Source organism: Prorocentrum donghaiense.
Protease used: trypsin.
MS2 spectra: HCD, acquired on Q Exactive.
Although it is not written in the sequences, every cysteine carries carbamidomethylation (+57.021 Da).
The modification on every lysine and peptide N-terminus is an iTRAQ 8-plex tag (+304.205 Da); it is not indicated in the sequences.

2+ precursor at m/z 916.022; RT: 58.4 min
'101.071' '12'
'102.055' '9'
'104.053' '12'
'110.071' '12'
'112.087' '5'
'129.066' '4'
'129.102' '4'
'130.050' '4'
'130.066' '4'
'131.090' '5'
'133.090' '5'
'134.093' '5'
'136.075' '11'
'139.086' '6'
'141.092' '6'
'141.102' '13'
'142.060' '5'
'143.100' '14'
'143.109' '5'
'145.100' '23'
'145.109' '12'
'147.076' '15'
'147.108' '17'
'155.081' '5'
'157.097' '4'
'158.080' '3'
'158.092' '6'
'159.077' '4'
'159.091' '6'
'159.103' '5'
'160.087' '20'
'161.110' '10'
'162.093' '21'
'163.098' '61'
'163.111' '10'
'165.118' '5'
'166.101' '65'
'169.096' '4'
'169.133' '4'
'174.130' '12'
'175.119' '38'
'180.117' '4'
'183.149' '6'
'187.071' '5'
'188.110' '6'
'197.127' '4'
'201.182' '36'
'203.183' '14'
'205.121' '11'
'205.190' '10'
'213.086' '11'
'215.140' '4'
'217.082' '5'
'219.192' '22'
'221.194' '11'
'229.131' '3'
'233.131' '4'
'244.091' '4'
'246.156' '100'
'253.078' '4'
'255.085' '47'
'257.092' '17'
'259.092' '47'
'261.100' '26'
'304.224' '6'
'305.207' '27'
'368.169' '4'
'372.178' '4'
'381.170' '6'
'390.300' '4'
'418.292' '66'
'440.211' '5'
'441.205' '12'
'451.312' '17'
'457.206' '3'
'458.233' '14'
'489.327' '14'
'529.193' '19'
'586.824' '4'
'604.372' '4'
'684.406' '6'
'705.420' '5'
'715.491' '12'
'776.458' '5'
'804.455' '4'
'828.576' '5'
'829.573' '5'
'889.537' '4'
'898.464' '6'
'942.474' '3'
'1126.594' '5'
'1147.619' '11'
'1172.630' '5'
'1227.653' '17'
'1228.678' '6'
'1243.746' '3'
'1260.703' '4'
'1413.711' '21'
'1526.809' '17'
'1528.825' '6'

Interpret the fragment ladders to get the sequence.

The precursor appears at m/z 916.022 with charge 2+; its neutral mass is 1830.029 Da.

y series, C-terminal residue first, counted from water plus a proton (19.018):
y1 175.119: +156.101 = R
y2 246.156: +71.037 = A
y4 458.233: +212.077 = perhaps D + P (order unknown)
y6 684.406: +226.173 = tentatively L/I + L/I
y8 942.474: +258.068 = tentatively E + E
y10 1126.594: +184.120 = perhaps A + L/I (order unknown)
y11 1227.653: +101.059 = T
Taking the last y ion from MH+ leaves 603.38 = perhaps L/I + W, after taking off the terminal +304.21 (order unknown)

Series: b; read from: N-terminus; start: a proton (1.007):
b1 418.292: +417.285 = L/I with the terminal +304.21
b2 604.372: +186.080 = W
b3 705.420: +101.048 = T
b4 776.458: +71.038 = A
b5 889.537: +113.079 = L/I
b7 1147.619: +258.082 = tentatively E + E
b8 1260.703: +113.084 = L/I

The complement of y 458.233 lies 113.11 from b 1260.703: L/I

Result: LWTAL<258.082>LL<212.077>AR, incomplete where a mass is shown. Each L may be isoleucine.

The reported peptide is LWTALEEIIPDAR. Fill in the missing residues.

The gap of 258.082 is EE, calculated 258.085.
The gap of 212.077 is PD, calculated 212.080.
The peptide's calculated mass is 1830.019 Da.

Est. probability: 0.90
Annotation:
175.12	y1
246.16	y2
458.23	y4
684.41	y6
942.47	y8
1126.59	y10
1227.65	y11
1413.71	y12
418.29	b1
604.37	b2
705.42	b3
776.46	b4
889.54	b5
1147.62	b7
1260.70	b8
158.09	y1-NH3
229.13	y2-NH3
441.21	y4-NH3
390.30	a1
102.06	immonium E
112.09	immonium R-NH3
159.09	immonium W